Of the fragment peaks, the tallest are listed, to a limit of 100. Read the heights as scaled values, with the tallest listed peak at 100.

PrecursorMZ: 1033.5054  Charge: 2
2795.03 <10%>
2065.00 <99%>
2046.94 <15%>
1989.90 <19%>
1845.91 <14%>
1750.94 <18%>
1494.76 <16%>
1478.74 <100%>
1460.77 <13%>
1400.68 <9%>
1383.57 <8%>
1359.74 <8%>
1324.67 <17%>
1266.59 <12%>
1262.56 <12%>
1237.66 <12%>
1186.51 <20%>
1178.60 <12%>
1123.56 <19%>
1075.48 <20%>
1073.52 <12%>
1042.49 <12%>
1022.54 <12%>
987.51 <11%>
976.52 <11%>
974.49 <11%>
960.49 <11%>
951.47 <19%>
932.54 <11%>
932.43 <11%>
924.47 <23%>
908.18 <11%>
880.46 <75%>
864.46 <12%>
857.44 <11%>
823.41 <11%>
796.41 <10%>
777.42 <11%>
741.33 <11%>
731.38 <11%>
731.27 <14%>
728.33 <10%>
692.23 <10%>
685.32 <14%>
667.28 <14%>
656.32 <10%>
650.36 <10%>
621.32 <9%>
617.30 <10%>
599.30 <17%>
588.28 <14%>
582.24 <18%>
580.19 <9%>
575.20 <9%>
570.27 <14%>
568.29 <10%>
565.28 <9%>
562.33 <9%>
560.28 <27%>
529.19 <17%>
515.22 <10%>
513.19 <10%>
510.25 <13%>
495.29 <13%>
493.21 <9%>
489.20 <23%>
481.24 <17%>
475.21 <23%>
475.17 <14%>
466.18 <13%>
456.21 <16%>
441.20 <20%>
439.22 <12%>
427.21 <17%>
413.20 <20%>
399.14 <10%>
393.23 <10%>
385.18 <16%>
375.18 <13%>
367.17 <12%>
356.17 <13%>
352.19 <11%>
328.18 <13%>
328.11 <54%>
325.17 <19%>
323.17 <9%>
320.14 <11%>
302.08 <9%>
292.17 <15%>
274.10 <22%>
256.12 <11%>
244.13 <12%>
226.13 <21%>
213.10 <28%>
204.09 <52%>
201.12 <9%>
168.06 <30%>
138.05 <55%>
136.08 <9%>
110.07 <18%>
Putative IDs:
- FPDDLPGSNTAAPVQETLHG (99%)
Mods: none
Formula: C90H136N24O32
Calculated mass: 2064.9752 Da
Precursor error: +10.2 ppm
Share of listed intensity explained: 32%
Bond coverage: 10 of 19
From protein: Tumor necrosis factor receptor superfamily member 5 (CD40, P25942)
Protein positions: 238-257
Observed mass: 2064.996 Da
Stretches of unproven order: F1-D4, P13-L18, H19-G20
Interpreted peaks:
- 1478.74: y15
- 880.46: y8
- 328.11: internal-PDD
- 213.10: y2
- 560.28: a5
- 1186.51: b12
- 441.20: internal-PDDL
- 1123.56: y11
- 951.47: y9
- 110.07: immonium H
- 1324.67: y13
- 481.24: internal-ETLH
- 570.27: b5-H2O
- 685.32: b6
- 667.28: b6-H2O
- 588.28: b5
- 475.17: b4
- 1460.77: y15-H2O
- 1266.59: b13-NH3
- 244.13: internal-TAA
- 1237.66: y12
- 1022.54: y10
- 796.41: y16++

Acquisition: Sample organism: Homo sapiens. Sample details: run type: fraction series; strain: IHW09013; material: HLA-homozygous B lymphoblastoid cells; medium: RPMI with 15% fetal bovine serum and sodium pyruvate; extract: HLA-DQ-bound peptides (SPVL3 antibody affinity eluate); fraction: RP-HPLC fraction 21. No protease was used to prepare these peptides. MS/MS acquired on TripleTOF 5600.